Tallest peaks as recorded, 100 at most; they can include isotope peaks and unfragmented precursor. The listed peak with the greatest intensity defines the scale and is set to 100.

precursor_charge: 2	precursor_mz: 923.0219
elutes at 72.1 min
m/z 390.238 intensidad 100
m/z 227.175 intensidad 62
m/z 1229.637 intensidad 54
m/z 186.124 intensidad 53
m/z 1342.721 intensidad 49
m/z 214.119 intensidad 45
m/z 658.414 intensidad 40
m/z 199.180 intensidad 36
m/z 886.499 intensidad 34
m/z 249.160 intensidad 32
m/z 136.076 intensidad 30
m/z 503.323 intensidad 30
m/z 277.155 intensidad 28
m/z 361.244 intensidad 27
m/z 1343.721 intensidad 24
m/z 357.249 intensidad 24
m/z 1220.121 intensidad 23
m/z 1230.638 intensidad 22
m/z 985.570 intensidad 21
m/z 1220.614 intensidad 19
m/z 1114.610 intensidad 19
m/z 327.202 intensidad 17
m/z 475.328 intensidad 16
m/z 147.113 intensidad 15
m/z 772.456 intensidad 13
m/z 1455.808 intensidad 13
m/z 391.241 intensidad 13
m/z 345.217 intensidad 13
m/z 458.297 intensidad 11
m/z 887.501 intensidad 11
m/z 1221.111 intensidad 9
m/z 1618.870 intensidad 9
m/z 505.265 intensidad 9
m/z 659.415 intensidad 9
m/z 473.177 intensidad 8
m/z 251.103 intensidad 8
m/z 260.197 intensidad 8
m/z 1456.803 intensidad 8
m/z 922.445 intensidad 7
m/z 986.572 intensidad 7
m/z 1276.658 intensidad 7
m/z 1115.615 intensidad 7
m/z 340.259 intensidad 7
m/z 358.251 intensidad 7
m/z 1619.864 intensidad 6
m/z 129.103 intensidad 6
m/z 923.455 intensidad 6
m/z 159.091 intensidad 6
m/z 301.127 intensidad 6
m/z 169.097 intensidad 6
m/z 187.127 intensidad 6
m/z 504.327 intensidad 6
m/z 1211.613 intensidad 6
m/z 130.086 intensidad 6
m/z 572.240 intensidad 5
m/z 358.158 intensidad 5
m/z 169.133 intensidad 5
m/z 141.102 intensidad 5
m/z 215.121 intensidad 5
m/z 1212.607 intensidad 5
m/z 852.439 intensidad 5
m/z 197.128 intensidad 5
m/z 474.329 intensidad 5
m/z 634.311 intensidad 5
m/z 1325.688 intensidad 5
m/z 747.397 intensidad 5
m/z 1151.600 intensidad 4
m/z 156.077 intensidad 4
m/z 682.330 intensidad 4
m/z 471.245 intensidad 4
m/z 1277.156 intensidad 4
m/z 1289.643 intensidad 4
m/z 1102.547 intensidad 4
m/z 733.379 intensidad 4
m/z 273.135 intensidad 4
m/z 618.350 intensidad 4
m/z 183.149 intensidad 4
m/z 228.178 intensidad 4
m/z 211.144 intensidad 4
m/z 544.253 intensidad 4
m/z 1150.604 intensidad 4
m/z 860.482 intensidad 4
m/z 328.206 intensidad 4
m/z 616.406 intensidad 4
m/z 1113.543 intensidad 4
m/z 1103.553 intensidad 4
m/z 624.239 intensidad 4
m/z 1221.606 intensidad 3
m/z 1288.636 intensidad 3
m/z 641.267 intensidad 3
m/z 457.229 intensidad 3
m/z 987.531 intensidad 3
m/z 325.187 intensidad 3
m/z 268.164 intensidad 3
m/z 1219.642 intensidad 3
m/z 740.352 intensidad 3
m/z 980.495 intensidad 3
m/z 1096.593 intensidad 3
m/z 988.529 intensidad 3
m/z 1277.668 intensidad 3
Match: LIYILDEVNNPSITIK
Confidence: 0.99
PTMs: none
Precursor mass error: -0.1 ppm
Intensity explained: 65%
Bonds covered: 13 of 15
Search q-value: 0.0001
Protein match: Cytochrome c oxidase subunit 2 (cox2, A0A3G1GS59)
Residues: 76-91
Precursor neutral mass: 1844.029 Da
Order not fixed by the main ion series: P11-S12
Matched peaks: 147.113 y(1) | 260.197 y(2) | 361.244 y(3) | 474.329 y(4) | 658.414 y(6) | 772.456 y(7) | 886.499 y(8) | 985.570 y(9) | 1114.610 y(10) | 1229.637 y(11) | 1342.721 y(12) | 1455.808 y(13) | 1618.870 y(14) | 227.175 b(2) | 390.238 b(3) | 503.323 b(4) | 616.406 b(5) | 860.482 b(7) | 129.103 y(1)-18 | 130.086 y(1)-17 | 1096.593 y(10)-18 | 1325.688 y(12)-17 | 199.180 a(2) | 475.328 a(4) | 249.160 internal-IY-28 | 277.155 internal-IY | 358.158 internal-LDE | 457.229 internal-LDEV | 471.245 internal-ILDE | 505.265 internal-YILD | 136.076 immonium Y | 228.178 b(2) M+1 | 391.241 b(3) M+1 | 504.327 b(4) M+1 | 659.415 y(6) M+1 | 887.501 y(8) M+1 | 986.572 y(9) M+1 | 1115.615 y(10) M+1 | 1230.638 y(11) M+1 | 1343.721 y(12) M+1 | 1456.803 y(13) M+1 | 1619.864 y(14) M+1
Probably co-isolated: NVLPVQGYHGIQGLWDTQNWTPLK, 3+, precursor 922.15. Ions: 214.119 b(2) | 327.202 b(3) | 357.249 y(3) | 458.297 y(4) | 987.531 y(8) | 1102.547 y(9) | 1288.636 y(10)

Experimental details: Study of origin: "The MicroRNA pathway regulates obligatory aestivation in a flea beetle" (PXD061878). The sample was sourced from Psylliodes chrysocephalus. Sample details: material: whole body, adult females (pool of 4). Proteins were subjected to digestion with trypsin. Spectra were acquired by HCD fragmentation; the instrument was Q Exactive.